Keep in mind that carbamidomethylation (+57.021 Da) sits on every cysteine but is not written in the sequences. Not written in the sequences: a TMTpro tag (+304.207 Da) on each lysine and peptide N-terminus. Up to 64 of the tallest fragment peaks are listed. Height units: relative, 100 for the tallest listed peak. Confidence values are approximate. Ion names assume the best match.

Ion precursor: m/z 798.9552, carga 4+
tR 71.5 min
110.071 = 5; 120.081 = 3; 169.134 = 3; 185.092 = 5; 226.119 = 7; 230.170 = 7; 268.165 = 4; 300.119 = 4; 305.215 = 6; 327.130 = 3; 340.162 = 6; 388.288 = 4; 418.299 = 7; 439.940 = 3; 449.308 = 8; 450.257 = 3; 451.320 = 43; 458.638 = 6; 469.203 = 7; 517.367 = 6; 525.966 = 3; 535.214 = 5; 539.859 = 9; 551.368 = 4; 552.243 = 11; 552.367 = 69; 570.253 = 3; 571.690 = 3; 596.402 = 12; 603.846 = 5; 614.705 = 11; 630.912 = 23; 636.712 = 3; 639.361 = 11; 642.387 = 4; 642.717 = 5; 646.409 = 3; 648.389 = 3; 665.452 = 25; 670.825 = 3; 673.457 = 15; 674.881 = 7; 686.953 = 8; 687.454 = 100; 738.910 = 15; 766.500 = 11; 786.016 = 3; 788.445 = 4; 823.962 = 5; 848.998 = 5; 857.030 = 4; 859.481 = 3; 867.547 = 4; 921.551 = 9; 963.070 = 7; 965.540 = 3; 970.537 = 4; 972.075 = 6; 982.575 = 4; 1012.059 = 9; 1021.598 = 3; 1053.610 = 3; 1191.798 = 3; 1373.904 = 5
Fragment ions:
mz,ion
451.320,y1
552.367,y2
665.452,y3
766.500,y4
867.547,y5
982.575,y6
1053.610,y7
418.299,b1
517.367,b2
646.409,b3
539.859,b4^2
1191.798,b5
596.402,b5^2
848.998,b9^2
970.537,b11^2
965.540,y6-NH3
630.912,b6-H3PO4^2
1373.904,b7-H3PO4
687.454,b7-H3PO4^2
857.030,b10-H3PO4^2
921.551,b11-H3PO4^2
972.075,b12-H3PO4^2
1012.059,b12-H2O^2
226.119,int. PQ
340.162,int. PQN
469.203,int. PQNE
570.253,int. PQNET
305.215,tag ion
Leading candidate: LVEKLS(+79.97)LPQNETVADTTLTK - 99%
Mods: phosphorylation on S6; Molecular formula: C120[13C]21H242N27[15N]6O46P; Monoisotopic mass: 3191.7876 Da; Mass error: +1.3 ppm; Intensity explained: 66%; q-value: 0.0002; Precursor neutral mass: 3191.792 Da; Order not shown by the fragments: S6-Q9, N10-E11, T12-V13

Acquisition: Sample source (organism): Homo sapiens. Proteolysis: trypsin. Instrument: Orbitrap Exploris 480; fragmentation: HCD.